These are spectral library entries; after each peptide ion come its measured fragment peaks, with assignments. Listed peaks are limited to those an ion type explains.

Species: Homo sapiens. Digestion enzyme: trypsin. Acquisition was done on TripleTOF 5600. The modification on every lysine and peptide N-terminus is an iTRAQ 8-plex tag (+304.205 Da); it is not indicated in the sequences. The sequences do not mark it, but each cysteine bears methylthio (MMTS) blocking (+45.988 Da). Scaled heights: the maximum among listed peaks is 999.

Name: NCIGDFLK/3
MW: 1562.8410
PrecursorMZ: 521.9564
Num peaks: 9
305.215 209 tag ion
419.256 547 b1
451.316 999 y1
540.264 164 a2
564.400 307 y2
568.253 426 b2
681.343 46 b3
853.375 576 b5
1000.464 118 b6
Match confidence: 0.98